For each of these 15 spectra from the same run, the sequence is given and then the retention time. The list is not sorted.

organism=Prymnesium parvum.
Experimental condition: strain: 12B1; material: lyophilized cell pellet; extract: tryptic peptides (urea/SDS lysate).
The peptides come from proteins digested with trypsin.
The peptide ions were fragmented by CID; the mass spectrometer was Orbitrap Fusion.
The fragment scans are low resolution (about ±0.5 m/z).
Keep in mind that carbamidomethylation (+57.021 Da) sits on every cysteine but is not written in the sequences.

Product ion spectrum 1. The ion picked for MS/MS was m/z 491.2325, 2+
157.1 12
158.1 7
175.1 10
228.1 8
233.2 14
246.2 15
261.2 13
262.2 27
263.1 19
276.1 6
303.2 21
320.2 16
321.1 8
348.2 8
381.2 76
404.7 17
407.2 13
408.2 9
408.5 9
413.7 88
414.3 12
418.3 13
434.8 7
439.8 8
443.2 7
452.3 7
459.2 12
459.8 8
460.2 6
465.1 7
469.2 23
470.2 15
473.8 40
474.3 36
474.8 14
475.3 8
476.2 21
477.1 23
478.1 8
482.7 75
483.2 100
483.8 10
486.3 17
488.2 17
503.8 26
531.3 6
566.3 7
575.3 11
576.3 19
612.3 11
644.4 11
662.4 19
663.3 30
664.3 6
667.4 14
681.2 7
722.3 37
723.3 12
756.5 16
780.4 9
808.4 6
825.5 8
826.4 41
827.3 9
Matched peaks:
m/z 175.1: y1+ +R
m/z 262.2: y2+ +S
m/z 488.2: y4+ +PE
m/z 575.3: y5+ +S
m/z 662.4: y6+ +S
m/z 825.5: y7+ +Y
m/z 413.7: y7++
m/z 157.1: b2+ +GV
m/z 320.2: b3+ +Y
m/z 407.2: b4+ +S
m/z 644.4: y6-H2O+
m/z 808.4: y7-NH3+
m/z 476.2: b5-H2O+
m/z 483.2: parent-NH3++
Best hit: GVYSSPESR, 99%
tR = 22.1 min

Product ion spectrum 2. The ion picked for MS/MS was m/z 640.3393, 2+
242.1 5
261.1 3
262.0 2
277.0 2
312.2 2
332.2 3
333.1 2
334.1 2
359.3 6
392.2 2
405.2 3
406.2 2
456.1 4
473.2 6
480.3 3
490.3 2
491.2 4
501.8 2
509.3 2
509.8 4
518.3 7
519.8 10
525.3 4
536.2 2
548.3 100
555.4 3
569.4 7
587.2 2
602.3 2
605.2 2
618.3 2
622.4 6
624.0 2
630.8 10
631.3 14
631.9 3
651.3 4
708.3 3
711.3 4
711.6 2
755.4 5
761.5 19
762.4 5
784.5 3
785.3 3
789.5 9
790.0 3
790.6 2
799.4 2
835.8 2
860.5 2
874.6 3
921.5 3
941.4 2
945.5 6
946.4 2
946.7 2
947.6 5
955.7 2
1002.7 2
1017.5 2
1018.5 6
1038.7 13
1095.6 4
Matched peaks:
m/z 359.3: y3+ +PSR
m/z 569.4: y5+ +PL
m/z 755.4: y7+ +DA
m/z 1095.6: y10+ +PGW
m/z 548.3: y10++
m/z 525.3: b5+
m/z 711.3: b7+ +DA
m/z 921.5: b9+ +PL
m/z 1018.5: b10+ +P
m/z 631.3: parent-H2O++
Best hit: ALPGWDAPLPSR, 95%
tR = 84.9 min

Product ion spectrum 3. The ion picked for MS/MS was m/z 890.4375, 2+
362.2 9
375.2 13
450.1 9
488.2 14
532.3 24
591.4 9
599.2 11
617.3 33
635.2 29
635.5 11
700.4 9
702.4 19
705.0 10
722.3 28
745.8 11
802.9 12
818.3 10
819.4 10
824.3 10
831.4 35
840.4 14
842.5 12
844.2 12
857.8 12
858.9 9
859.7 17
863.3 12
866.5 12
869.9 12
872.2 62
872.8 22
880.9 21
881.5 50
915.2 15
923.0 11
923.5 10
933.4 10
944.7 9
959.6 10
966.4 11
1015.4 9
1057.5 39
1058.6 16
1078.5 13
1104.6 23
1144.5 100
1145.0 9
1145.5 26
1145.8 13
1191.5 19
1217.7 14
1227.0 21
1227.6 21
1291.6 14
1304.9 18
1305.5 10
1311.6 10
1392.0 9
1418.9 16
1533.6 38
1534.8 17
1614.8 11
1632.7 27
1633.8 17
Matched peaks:
m/z 362.2: y4+
m/z 532.3: y6+ +GL
m/z 702.4: y8+ +AV
m/z 831.4: y9+ +E
m/z 944.7: y10+ +L
m/z 1104.6: y11+ +C
m/z 1217.7: y12+ +L
m/z 1304.9: y13+ +S
m/z 1078.5: b10+
m/z 1305.5: b13+ +AVG
m/z 1418.9: b14+ +L
m/z 818.3: b8-H2O+
m/z 881.5: parent-H2O++
Best hit: TADTSSLCLEAVGLSAGK, 99%
tR = 86.7 min

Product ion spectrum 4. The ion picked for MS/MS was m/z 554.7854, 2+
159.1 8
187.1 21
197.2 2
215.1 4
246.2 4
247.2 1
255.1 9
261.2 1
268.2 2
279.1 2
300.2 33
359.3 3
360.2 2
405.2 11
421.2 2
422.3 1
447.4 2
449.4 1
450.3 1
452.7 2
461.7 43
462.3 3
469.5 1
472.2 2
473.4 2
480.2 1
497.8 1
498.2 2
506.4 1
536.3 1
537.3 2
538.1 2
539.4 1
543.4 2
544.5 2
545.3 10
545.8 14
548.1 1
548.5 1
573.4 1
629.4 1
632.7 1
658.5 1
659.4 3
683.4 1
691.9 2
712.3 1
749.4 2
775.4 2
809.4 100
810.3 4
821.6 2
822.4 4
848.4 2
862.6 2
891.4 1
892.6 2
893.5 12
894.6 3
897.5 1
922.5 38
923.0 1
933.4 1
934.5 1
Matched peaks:
m/z 809.4: y7+
m/z 405.2: y7++
m/z 922.5: y8+ +L
m/z 461.7: y8++
m/z 187.1: b2+ +SV
m/z 300.2: b3+ +L
m/z 462.3: y4-H2O+
m/z 159.1: a2+
m/z 545.8: parent-H2O++
m/z 810.3: y7+ 13C
Best hit: SVLPTMFDAK, 99%
tR = 83.4 min

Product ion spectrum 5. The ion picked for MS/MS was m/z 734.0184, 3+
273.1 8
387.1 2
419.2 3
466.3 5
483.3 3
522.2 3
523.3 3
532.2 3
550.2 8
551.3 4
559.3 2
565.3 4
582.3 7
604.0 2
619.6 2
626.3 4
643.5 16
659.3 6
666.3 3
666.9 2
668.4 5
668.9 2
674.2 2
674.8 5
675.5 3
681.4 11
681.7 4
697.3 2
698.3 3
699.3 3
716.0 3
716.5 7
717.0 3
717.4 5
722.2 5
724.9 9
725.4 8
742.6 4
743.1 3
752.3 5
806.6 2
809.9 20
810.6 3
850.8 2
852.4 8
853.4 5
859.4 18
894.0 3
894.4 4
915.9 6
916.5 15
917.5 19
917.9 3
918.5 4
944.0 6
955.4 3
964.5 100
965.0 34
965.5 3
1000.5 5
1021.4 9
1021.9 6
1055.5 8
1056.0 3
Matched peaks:
m/z 698.3: y6+
m/z 852.4: y8+ +PG
m/z 559.3: y10++ +HQ
m/z 659.3: y12++ +AE
m/z 809.9: y15++ +DSV
m/z 859.4: y16++ +V
m/z 915.9: y17++ +L
m/z 964.5: y18++ +P
m/z 643.5: y18+++
m/z 1021.4: y19++ +N
m/z 273.1: b3+ +TGN
m/z 483.3: b5+ +PL
m/z 582.3: b6+ +V
m/z 697.3: b7+ +D
m/z 681.4: y6-NH3+ or y19+++
m/z 853.4: y8+ 13C
Best hit: TGNPLVDSVAEHQPGSTEAYK, 99%
tR = 69.4 min

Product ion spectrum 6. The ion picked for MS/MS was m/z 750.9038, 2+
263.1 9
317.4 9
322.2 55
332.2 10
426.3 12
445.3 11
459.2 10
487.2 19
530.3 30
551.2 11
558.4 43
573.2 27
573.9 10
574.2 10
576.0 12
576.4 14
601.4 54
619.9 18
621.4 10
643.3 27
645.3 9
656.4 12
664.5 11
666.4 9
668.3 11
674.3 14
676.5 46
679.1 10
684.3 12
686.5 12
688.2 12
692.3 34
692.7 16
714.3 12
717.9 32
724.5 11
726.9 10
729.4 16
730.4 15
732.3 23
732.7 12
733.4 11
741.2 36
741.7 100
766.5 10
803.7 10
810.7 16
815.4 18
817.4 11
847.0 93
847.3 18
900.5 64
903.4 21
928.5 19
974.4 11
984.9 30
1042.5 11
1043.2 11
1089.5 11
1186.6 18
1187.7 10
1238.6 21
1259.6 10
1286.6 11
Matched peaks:
m/z 263.1: y2+ +IM
m/z 601.4: y5+ +PQI
m/z 817.4: y7+ +SE
m/z 1259.6: y11+
m/z 684.3: b6+
m/z 900.5: b8+ +SE
m/z 1238.6: b11+ +PQI
m/z 676.5: b12++ +I
m/z 487.2: y4-NH3+
m/z 666.4: b6-H2O+
m/z 741.7: parent-H2O++
Best hit: KIQSQVSEPQIIM, 99%
tR = 76.0 min

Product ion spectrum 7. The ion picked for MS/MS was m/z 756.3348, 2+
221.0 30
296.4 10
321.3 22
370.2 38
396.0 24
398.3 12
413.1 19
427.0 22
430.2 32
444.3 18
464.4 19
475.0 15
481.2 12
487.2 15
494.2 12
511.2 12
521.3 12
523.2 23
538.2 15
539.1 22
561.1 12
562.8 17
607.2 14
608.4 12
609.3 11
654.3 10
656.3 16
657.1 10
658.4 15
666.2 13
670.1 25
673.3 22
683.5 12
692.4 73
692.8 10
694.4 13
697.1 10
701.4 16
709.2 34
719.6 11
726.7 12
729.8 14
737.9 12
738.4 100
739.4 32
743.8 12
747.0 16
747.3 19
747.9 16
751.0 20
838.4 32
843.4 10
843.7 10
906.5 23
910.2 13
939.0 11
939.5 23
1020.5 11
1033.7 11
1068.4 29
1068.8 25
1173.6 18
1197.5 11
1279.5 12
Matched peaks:
m/z 321.3: y3+ +SSK
m/z 523.2: y5+ +TT
m/z 838.4: y8+ +SVE
m/z 939.5: y9+ +T
m/z 1068.4: y10+ +E
m/z 1197.5: y11+ +E
m/z 444.3: b4+
m/z 656.3: b6-H2O+
m/z 843.4: b8-NH3+
m/z 1173.6: b11-H2O+
m/z 747.3: parent-H2O++
Best hit: ANEEETSVETTSSK, 99%
tR = 22.1 min

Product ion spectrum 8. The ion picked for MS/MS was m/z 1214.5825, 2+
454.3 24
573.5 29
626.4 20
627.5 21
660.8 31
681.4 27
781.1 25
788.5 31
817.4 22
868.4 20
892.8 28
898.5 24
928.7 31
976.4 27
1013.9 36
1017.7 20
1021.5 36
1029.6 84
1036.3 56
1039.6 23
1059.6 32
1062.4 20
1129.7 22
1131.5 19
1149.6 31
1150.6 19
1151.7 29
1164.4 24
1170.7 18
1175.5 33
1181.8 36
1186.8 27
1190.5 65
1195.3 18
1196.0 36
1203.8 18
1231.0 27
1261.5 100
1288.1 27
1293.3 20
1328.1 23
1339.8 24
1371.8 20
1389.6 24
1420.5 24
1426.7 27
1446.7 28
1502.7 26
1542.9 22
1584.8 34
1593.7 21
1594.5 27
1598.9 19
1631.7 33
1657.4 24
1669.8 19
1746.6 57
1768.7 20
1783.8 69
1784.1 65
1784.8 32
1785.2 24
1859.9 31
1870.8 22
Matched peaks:
m/z 817.4: y6+
m/z 1059.6: y8+ +NQ
m/z 1190.5: y9+ +M
m/z 1261.5: y10+ +A
m/z 1389.6: y11+ +Q
m/z 1502.7: y12+ +I
m/z 1631.7: y13+ +E
m/z 1746.6: y14+ +D
m/z 1859.9: y15+ +L
m/z 1029.6: y17++ +PT
m/z 1039.6: b10+
m/z 1021.5: b10-H2O+
m/z 1149.6: b11-H2O+
m/z 1593.7: b15-H2O+
m/z 1870.8: b17-H2O+
m/z 898.5: a9+
Best hit: VLGTPTLDEIQAMNQNYTEYK, 99%
tR = 102.9 min

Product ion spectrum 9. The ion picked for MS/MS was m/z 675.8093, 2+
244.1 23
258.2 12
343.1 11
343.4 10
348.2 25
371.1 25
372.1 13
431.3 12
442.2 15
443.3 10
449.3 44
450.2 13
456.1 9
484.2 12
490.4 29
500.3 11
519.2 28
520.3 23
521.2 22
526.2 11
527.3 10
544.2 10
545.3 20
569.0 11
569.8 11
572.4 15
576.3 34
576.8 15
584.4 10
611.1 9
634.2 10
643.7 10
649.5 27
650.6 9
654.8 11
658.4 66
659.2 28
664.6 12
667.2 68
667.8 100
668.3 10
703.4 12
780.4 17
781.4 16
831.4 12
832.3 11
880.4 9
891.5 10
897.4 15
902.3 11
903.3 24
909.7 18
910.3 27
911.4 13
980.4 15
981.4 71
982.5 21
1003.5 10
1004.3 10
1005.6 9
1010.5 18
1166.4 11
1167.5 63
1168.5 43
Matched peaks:
m/z 348.2: y3+ +SNK
m/z 449.3: y4+ +T
m/z 649.5: y6+ +EA
m/z 780.4: y7+ +M
m/z 980.4: y9+ +AE
m/z 1166.4: y11+ +GE
m/z 371.1: b4+
m/z 442.2: b5+ +A
m/z 831.4: b8+ +EME
m/z 902.3: b9+ +A
m/z 1003.5: b10+ +T
m/z 244.1: y2-NH3+
m/z 431.3: y4-H2O+
m/z 667.2: parent-H2O++
m/z 667.8: parent-NH3++
m/z 450.2: y4+ 13C
m/z 650.6: y6+ 13C
Best hit: AIGEAEMEATSNK, 99%
tR = 42.6 min

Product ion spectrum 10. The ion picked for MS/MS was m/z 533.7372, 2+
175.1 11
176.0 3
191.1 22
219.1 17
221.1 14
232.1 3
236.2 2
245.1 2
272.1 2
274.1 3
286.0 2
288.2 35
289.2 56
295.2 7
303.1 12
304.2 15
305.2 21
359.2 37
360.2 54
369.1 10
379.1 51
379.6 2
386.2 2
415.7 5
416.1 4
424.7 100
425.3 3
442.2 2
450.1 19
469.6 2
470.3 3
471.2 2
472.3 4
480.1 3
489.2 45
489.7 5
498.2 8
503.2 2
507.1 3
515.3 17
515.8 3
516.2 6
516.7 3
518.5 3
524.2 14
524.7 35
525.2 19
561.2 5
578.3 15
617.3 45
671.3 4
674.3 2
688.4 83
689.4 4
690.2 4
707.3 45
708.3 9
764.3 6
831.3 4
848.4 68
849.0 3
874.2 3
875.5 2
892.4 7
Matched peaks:
m/z 175.1: y1+ +R
m/z 303.1: y2+ +Q
m/z 360.2: y3+ +G
m/z 489.2: y4+ +E
m/z 245.1: y4++
m/z 617.3: y5+ +Q
m/z 688.4: y6+ +A
m/z 848.4: y7+ +C
m/z 424.7: y7++
m/z 498.2: y8++ +F
m/z 219.1: b2+ +AF
m/z 379.1: b3+ +C
m/z 450.1: b4+ +A
m/z 578.3: b5+ +Q
m/z 707.3: b6+ +E
m/z 764.3: b7+ +G
m/z 892.4: b8+ +Q
m/z 472.3: y4-NH3+
m/z 671.3: y6-NH3+
m/z 831.3: y7-NH3+
m/z 561.2: b5-NH3+
m/z 191.1: a2+
m/z 524.7: parent-H2O++
m/z 708.3: b6+ 13C
Best hit: AFCAQEGQR, 99%
tR = 20.3 min

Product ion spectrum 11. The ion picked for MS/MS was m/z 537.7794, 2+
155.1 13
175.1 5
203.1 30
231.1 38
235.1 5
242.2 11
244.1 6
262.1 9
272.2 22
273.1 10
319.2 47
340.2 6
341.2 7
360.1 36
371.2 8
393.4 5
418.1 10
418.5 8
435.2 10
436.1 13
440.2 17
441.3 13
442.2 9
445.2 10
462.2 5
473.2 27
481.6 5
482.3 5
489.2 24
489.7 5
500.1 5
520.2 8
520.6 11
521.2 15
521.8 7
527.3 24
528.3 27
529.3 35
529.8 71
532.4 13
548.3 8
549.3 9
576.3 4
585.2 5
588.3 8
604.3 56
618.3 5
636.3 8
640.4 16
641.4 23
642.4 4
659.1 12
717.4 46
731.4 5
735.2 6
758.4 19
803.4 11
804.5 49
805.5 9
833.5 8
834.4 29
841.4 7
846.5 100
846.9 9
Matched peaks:
m/z 175.1: y1+ +R
m/z 440.2: y4+ +PAP
m/z 527.3: y5+ +S
m/z 640.4: y6+ +L
m/z 435.2: b4+
m/z 548.3: b5+ +L
m/z 155.1: b2-H2O+
m/z 244.1: a3+
m/z 272.2: b3+ or y2+
m/z 803.4: y7+ or b8+
m/z 529.3: parent-H2O++
Best hit: DGVYLSPAPR, 99%
tR = 53.5 min

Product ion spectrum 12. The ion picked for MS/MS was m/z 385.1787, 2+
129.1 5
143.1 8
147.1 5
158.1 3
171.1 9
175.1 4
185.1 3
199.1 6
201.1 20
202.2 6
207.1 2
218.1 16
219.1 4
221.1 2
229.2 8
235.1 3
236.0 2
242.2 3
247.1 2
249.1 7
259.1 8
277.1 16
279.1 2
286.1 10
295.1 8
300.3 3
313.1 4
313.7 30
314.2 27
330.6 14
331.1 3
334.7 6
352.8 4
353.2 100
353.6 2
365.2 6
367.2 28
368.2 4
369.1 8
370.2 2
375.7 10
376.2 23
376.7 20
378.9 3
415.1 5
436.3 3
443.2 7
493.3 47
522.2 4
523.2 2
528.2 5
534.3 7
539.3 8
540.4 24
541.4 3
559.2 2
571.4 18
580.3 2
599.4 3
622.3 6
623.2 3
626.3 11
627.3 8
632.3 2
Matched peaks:
m/z 147.1: y1+ +K
m/z 218.1: y2+ +A
m/z 365.2: y3+ +F
m/z 436.3: y4+ +A
m/z 493.3: y5+ +G
m/z 622.3: y6+ +E
m/z 277.1: b2+ +M(ox)E
m/z 129.1: y1-H2O+
m/z 201.1: y2-NH3+
m/z 259.1: b2-H2O+
m/z 534.3: b5-H2O+
m/z 249.1: a2+
m/z 376.2: parent-H2O++
Best hit: M(ox)EGAFAK, 99%
tR = 24.1 min

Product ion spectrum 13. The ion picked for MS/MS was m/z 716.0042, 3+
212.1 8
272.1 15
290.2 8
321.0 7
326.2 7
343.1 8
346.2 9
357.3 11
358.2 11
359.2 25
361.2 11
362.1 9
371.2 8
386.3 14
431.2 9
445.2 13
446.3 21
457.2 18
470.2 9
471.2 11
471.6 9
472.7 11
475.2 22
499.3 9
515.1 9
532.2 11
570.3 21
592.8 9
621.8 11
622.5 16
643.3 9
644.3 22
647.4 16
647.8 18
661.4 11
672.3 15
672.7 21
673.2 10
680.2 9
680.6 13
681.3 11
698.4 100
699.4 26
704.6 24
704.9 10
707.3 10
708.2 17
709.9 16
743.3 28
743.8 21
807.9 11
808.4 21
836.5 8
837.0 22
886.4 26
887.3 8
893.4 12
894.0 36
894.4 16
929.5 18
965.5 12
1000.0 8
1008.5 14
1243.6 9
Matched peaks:
m/z 661.4: y6+
m/z 621.8: y12++
m/z 708.2: y14++ +AT
m/z 808.4: y16++ +EA
m/z 893.4: y18++ +NG
m/z 1008.5: y21++ +GTA
m/z 290.2: b3+ +MGT
m/z 361.2: b4+ +A
m/z 532.2: b6+ +NG
m/z 272.1: b3-H2O+
m/z 343.1: b4-H2O+
m/z 515.1: b6-NH3+
m/z 886.4: b10-H2O+
m/z 592.8: b13-H2O++
m/z 457.2: b5-H2O+ or y4-H2O+
m/z 475.2: y4+ or b5+
m/z 643.3: b7-H2O+ or y6-H2O+
m/z 644.3: y6-NH3+ or b7-NH3+
m/z 672.3: y13++ or y21+++
Best hit: MGTANGEAATPSNPSVADKEAK, 99%
tR = 33.6 min

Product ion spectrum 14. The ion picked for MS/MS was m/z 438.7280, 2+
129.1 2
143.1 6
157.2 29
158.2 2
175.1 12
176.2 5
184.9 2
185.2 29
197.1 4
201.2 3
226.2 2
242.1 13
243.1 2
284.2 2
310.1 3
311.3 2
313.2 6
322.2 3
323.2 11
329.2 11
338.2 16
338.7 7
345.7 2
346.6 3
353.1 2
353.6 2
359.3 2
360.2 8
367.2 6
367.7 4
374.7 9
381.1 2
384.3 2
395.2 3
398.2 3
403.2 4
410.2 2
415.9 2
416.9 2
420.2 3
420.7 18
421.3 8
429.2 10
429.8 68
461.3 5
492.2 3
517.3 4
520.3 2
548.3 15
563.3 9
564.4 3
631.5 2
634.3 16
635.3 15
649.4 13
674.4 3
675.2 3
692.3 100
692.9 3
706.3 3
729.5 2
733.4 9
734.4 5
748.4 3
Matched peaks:
m/z 175.1: y1+ +R
m/z 360.2: y3+ +GQ
m/z 461.3: y4+ +T
m/z 548.3: y5+ +S
m/z 635.3: y6+ +S
m/z 692.3: y7+ +G
m/z 403.2: y8++ +I
m/z 185.2: b2+ +AI
m/z 242.1: b3+ +G
m/z 329.2: b4+ +S
m/z 517.3: b6+ +ST
m/z 675.2: y7-NH3+
m/z 398.2: b5-H2O+
m/z 157.2: a2+ or y1-H2O+
m/z 429.8: parent-H2O++
Best hit: AIGSSTGQR, 99%
tR = 4.1 min

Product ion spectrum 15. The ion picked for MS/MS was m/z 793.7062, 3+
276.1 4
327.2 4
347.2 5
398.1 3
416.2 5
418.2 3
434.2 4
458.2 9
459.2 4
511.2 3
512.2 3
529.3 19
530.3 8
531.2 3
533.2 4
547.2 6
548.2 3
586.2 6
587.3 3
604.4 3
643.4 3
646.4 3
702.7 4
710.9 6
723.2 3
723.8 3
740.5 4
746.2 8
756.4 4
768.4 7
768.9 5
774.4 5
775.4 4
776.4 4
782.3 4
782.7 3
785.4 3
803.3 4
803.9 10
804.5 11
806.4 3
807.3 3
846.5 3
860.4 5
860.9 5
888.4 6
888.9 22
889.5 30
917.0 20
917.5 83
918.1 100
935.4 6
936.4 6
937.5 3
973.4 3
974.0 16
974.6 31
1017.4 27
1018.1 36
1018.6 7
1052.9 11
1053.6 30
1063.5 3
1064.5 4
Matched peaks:
m/z 418.2: y4+
m/z 533.2: y5+ +D
m/z 646.4: y6+ +L
m/z 806.4: y7+ +C
m/z 935.4: y8+ +E
m/z 1063.5: y9+ +Q
m/z 803.3: y14++
m/z 888.9: y16++ +GI
m/z 917.0: y17++ +G
m/z 974.0: y18++ +I
m/z 1017.4: y19++ +S
m/z 1052.9: y20++ +A
m/z 276.1: b3+ +SGM
m/z 347.2: b4+ +A
m/z 434.2: b5+ +S
m/z 547.2: b6+ +I
m/z 604.4: b7+ +G
m/z 774.4: b9+ +GI
m/z 416.2: b5-H2O+
m/z 586.2: b7-H2O+
m/z 756.4: b9-H2O+
m/z 529.3: b6-H2O+ or b12-H2O++
m/z 548.2: b6+ 13C
Best hit: SGMASIGGIADDKLQECLDEAAK, 99%
tR = 96.6 min